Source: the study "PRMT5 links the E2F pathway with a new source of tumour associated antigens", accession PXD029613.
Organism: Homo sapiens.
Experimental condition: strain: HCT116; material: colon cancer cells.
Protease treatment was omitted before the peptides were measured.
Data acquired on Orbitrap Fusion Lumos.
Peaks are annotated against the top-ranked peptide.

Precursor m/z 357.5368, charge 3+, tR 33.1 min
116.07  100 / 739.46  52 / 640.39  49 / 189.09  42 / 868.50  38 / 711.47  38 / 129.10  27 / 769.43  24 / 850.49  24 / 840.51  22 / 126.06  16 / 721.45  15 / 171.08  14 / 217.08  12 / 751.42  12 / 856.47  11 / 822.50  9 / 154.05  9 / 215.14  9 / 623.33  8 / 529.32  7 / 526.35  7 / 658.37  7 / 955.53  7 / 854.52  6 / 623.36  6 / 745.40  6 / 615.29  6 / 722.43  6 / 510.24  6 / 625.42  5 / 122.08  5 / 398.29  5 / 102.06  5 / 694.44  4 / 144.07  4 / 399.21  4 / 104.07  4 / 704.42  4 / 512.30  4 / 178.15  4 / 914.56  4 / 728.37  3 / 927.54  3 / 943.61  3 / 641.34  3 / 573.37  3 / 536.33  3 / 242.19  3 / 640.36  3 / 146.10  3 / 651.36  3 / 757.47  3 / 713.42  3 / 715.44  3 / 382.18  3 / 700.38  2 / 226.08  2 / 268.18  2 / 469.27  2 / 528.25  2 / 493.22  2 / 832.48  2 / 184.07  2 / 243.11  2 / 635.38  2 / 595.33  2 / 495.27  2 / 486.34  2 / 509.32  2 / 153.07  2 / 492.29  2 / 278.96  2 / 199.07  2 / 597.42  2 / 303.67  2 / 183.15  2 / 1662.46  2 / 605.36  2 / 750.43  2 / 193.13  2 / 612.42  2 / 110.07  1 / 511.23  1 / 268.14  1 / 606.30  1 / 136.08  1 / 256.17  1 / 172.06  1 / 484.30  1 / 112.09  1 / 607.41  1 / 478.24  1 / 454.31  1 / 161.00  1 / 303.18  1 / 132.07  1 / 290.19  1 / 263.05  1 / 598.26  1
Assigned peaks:
- Imm-E, 102.06
- Imm-R-NH3, 112.09
- y1, 116.07
- a2, 189.09
- b2-H2O, 199.07
- y2, 215.14
- b2, 217.08
- internal-RLK, 398.29
- internal-NQR, 399.21
- b8-H2O(2+), 469.27
- y8(2+), 492.29
- internal-NQRL, 512.30
- internal-QRLK, 526.35
- internal-ENQR, 528.25
- b5-NH3, 598.26
- y5, 612.42
- b5, 615.29
- a6, 700.38
- b6, 728.37
- y7, 854.52
- b7, 856.47
- a8, 927.54
- b8, 955.53
Top hit: SENQRLKVP (firm)
Monoisotopic mass: 1069.5880 Da | Bond coverage: 7 of 8 | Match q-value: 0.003 | Protein's organism: Homo sapiens | Order taken from the database: N3-Q4